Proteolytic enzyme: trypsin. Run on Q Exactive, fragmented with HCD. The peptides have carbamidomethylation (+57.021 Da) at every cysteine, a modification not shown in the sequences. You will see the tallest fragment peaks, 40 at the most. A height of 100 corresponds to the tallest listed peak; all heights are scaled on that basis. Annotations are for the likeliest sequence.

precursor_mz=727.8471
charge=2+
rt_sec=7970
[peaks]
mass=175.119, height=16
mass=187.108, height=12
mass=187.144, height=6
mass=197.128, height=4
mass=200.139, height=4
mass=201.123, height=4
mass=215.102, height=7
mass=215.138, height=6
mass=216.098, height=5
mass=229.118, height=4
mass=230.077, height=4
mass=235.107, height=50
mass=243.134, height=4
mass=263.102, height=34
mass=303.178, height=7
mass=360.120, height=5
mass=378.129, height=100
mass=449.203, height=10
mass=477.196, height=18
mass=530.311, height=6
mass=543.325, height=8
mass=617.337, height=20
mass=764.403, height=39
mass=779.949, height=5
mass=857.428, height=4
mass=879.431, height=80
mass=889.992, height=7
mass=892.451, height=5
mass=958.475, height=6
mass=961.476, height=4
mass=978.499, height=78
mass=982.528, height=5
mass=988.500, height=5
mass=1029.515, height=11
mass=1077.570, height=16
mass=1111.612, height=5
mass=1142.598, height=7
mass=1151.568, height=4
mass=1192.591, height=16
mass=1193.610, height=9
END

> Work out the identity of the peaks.
175.119 y1; 303.178 y2; 617.337 y5; 764.403 y6; 879.431 y7; 978.499 y8; 1077.570 y9; 1192.591 y10; 263.102 b2; 378.129 b3; 477.196 b4; 961.476 y8-NH3; 360.120 b3-H2O; 235.107 a2; 449.203 a4; 187.108 internal-DV-CO; 215.102 internal-DV

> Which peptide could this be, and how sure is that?
DFDVVDFSNLQR
Confidence in the match: 99%
Other contenders: none